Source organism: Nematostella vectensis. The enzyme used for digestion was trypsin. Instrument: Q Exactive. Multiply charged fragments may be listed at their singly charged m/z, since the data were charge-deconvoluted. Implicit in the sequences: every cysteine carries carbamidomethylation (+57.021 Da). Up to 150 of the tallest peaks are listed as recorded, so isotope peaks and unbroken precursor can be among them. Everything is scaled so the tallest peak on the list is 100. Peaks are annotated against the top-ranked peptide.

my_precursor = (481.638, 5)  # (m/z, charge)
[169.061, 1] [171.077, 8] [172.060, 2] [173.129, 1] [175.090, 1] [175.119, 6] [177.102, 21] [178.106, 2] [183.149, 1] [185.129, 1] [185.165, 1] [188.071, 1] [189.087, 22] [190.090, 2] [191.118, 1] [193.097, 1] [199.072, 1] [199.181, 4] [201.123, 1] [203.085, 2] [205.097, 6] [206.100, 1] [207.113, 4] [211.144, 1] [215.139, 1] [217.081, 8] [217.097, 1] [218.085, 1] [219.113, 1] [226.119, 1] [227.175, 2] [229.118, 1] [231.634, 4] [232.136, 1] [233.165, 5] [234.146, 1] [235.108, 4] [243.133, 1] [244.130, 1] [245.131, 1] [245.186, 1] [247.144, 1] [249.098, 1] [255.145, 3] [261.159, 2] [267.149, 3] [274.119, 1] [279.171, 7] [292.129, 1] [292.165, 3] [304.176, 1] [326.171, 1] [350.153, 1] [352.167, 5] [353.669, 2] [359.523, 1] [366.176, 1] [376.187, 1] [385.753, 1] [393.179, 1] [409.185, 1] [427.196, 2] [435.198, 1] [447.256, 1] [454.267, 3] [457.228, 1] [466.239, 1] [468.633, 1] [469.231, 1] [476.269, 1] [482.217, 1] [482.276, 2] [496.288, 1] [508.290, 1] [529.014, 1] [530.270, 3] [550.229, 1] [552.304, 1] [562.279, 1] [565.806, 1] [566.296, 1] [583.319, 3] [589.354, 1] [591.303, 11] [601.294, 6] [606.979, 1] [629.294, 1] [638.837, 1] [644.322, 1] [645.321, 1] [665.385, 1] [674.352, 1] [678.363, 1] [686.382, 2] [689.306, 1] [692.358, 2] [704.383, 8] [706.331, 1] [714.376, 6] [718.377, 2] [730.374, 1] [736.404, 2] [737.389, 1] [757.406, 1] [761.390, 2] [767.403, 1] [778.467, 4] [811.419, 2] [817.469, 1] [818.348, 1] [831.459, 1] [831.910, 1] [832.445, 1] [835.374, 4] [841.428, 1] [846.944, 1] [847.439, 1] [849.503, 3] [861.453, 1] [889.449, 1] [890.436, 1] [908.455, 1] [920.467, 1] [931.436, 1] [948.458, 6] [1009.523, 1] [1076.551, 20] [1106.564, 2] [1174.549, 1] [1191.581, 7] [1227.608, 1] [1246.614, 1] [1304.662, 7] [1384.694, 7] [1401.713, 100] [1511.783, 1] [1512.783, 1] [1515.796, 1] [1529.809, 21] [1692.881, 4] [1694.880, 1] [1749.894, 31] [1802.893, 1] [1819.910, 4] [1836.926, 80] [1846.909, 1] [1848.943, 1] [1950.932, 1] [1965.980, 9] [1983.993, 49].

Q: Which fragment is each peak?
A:
175.119	y1 +R
231.634	y3++ +MR
591.303	y4 +E
706.331	y5 +D
353.669	y5++
835.374	y6 +E
948.458	y7 +I
1076.551	y8 +K
359.523	y8+++
1191.581	y9 +D
1304.662	y10 +L
1401.713	y11 +P
1529.809	y12 +K
1692.881	y13 +Y
846.944	y13++
1749.894	y14 +G
1836.926	y15 +S
1983.993	y16 +F
217.081	b2 +SE
689.306	y5-NH3
818.348	y6-NH3
409.185	y6-H2O++
931.436	y7-NH3
530.270	y8-NH3++
1174.549	y9-NH3
644.322	y10-NH3++
1384.694	y11-NH3
692.358	y11-H2O++
1512.783	y12-NH3
1819.910	y15-NH3
1965.980	y16-H2O
199.072	b2-H2O
550.229	b5-H2O
189.087	a2
177.102	internal GF-CO
183.149	internal PL-CO
201.123	internal LD-CO
205.097	internal GF
207.113	internal FS-CO
211.144	internal PL
215.139	internal IE-CO
217.097	internal FS-H2O
229.118	internal LD
235.108	internal FS
243.133	internal IE
244.130	internal DK
274.119	internal FSG-H2O
292.129	internal FSG
292.165	internal YK
326.171	internal PLD
352.167	internal GFF
454.267	internal KPLD
178.106	internal GF-CO iso1
190.090	a2 iso1
206.100	internal GF iso1
218.085	b2 iso1
232.136	y3++ iso1
847.439	y13++ iso1

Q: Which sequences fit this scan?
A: SEGFFSGYKPLDKIEDEMRR
Confidence in the match: 99%
Next best: none close

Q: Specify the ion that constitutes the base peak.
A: The peak at m/z 1401.713 belongs to y11, i.e. the last 11 residues (PLDKIEDEMRR), charge 1+.

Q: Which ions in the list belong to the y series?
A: y1, y3, y4, y5, y6, y7, y8, y9, y10, y11, y12, y13, y14, y15 and y16.